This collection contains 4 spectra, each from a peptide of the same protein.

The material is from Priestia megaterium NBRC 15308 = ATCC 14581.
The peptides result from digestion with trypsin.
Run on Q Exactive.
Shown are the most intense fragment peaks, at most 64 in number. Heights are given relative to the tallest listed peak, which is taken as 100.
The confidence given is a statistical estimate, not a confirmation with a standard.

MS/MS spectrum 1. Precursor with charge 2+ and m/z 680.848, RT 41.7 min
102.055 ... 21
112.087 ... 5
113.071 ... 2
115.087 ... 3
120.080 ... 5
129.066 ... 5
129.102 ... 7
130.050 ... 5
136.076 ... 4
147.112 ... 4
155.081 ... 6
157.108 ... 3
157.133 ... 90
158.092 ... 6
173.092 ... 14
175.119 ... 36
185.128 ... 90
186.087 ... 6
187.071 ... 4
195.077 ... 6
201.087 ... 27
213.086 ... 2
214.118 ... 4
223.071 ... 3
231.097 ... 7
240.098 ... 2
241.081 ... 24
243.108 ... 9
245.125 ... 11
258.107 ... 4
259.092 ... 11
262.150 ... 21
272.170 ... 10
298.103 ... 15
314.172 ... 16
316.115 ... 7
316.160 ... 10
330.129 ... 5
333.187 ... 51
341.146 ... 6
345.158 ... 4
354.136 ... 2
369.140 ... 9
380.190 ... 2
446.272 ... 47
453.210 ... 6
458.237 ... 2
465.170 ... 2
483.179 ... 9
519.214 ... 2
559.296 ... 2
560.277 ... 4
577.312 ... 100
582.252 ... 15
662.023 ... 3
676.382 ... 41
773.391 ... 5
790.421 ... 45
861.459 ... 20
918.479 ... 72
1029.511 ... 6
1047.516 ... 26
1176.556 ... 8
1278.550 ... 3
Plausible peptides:
* LAEEGANVMIASR (secure)
Peak annotations:
mz,ion
102.055,immonium E
112.087,immonium R-NH3
129.066,internal-GA
157.108,y(1)-H2O
157.133,a(2)
158.092,y(1)-NH3
173.092,internal-AE-CO
175.119,y(1)
185.128,b(2)
186.087,internal-AN
187.071,internal-EG
201.087,internal-AE
214.118,internal-NV
231.097,internal-EE-CO
240.098,internal-EGA-H2O
241.081,internal-EE-H2O
243.108,internal-GAN
245.125,y(2)-NH3
258.107,internal-EGA
259.092,internal-EE
262.150,y(2)
298.103,internal-EEG-H2O
314.172,b(3)
316.115,internal-EEG
316.160,y(3)-NH3
330.129,internal-AEE
333.187,y(3)
345.158,internal-NVM
446.272,y(4)
559.296,y(5)-H2O
560.277,y(5)-NH3
577.312,y(5)
676.382,y(6)
773.391,y(7)-NH3
790.421,y(7)
861.459,y(8)
918.479,y(9)
1029.511,y(10)-H2O
1047.516,y(10)
1176.556,y(11)

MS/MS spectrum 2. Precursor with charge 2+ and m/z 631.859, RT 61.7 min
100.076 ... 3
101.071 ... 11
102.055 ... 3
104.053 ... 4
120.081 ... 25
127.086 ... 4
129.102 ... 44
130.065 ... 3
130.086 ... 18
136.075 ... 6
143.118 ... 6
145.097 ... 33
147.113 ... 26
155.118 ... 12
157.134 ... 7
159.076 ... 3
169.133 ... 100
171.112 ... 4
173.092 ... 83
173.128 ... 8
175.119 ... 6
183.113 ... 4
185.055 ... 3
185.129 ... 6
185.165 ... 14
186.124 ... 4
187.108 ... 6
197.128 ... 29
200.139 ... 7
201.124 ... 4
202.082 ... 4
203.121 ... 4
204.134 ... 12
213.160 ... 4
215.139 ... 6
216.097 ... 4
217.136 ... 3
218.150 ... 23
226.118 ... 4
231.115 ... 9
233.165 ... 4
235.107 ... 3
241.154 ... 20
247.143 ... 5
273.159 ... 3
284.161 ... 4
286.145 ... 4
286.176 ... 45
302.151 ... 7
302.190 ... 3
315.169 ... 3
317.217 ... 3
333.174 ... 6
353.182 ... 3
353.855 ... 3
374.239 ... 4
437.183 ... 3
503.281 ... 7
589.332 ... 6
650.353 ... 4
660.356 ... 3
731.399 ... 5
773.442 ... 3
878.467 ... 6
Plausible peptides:
* TALVFAASQGLGK (secure)
Peak annotations:
mz,ion
101.071,immonium Q
120.081,immonium F
129.102,y(1)-H2O
130.086,y(1)-NH3
145.097,a(2)
147.113,y(1)
173.092,b(2)
186.124,y(2)-H2O
187.108,y(2)-NH3
204.134,y(2)
286.176,b(3)
317.217,y(3)
374.239,y(4)
589.332,y(6)
731.399,y(8)
878.467,y(9)

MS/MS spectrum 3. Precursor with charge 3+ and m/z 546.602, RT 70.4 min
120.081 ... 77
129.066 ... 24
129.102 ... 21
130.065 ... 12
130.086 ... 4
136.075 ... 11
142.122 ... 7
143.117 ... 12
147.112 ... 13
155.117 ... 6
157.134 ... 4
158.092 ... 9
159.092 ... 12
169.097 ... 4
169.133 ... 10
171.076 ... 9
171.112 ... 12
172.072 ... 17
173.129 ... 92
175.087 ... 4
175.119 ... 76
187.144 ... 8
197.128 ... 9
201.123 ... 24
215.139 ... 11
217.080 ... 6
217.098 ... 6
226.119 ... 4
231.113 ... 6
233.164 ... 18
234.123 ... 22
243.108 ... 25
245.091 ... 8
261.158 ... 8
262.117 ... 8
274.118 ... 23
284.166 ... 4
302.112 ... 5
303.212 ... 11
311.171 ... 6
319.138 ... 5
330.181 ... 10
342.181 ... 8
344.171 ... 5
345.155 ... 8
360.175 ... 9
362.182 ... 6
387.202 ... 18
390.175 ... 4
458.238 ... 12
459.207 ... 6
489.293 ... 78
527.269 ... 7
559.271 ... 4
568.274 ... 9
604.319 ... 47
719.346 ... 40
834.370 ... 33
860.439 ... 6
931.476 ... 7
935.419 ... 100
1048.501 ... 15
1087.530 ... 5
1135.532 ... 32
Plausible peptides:
* AGNFLSLTDDDWKR (secure)
Peak annotations:
mz,ion
120.081,immonium F
129.066,b(2)
158.092,y(1)-NH3
159.092,immonium W
172.072,internal-GN
173.129,internal-LS-CO
175.119,y(1)
187.144,internal-LT-CO
197.128,internal-LT-H2O
201.123,internal-LS
215.139,internal-LT
217.080,internal-TD
233.164,internal-FL-CO
234.123,internal-NF-CO
243.108,b(3)
261.158,internal-FL
262.117,internal-NF
274.118,internal-DW-CO
302.112,internal-DW
303.212,y(2)
319.138,internal-GNF
360.175,y(5)²⁺
362.182,a(4)
390.175,b(4)
459.207,y(7)-H2O²⁺
489.293,y(3)
559.271,y(9)-H2O²⁺
568.274,y(9)²⁺
604.319,y(4)
719.346,y(5)
834.370,y(6)
935.419,y(7)
1048.501,y(8)
1135.532,y(9)

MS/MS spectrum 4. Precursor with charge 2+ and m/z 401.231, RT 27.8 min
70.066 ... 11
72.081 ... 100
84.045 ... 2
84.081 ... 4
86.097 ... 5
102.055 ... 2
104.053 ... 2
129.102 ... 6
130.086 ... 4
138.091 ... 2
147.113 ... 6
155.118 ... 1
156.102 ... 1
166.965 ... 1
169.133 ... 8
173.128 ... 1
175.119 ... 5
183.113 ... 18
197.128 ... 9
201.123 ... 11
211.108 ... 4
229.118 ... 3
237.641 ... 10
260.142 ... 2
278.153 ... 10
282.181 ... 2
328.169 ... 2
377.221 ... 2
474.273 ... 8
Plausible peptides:
* EVVPVMK (secure)
Peak annotations:
mz,ion
70.066,immonium P
72.081,immonium V
84.045,immonium E-H2O
84.081,immonium K-NH3
102.055,a(1)
104.053,immonium M
129.102,y(1)-H2O
130.086,y(1)-NH3
147.113,y(1)
169.133,internal-VP-CO
197.128,internal-VP
201.123,a(2)
211.108,b(2)-H2O
229.118,b(2)
237.641,y(4)²⁺
260.142,y(2)-H2O
278.153,y(2)
328.169,internal-PVM
377.221,y(3)
474.273,y(4)

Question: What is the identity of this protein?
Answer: Short chain dehydrogenase family protein (BG04_3604, A0A0B6AFU7).

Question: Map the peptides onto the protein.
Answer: TALVFAASQGLGK (9-21), LAEEGANVMIASR (27-39), AGNFLSLTDDDWKR (98-111), EVVPVMK (126-132).

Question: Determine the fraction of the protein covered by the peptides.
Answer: 18%, that is 47 of 261 residues.